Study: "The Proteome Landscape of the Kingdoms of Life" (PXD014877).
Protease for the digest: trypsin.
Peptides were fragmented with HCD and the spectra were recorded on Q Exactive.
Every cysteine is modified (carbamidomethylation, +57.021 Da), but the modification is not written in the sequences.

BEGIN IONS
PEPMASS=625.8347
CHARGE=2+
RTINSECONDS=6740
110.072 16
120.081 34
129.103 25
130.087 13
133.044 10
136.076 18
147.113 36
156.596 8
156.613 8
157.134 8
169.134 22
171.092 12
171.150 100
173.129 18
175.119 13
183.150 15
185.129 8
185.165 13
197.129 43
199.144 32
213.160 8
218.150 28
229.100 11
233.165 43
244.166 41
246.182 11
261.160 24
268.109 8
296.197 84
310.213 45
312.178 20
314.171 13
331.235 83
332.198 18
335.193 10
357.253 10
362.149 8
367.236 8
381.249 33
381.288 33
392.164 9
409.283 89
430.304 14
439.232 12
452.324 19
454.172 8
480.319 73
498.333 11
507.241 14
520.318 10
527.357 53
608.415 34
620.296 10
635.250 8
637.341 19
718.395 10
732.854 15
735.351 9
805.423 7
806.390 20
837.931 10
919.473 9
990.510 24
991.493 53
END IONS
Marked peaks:
120.081 immonium F
129.103 y1-H2O
130.087 y1-NH3
147.113 y1
233.165 a2
261.160 b2
332.198 b3
335.193 y3
507.241 y5
735.351 y7
806.390 y8
919.473 y9
990.510 y10
Ranked matches: {"FIALAEVGN[Deamidated]TSK": "highly likely, 90%"}
Modified residues: deamidation on N9
Bonds covered: 7 of 11
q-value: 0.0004
Protein: CWF19-like protein 1 (CWF19L1, A0A8V0XYS4)
Residues: 223-234
Order taken from the database: F1-I2, E6-V7, G8-N9, T10-S11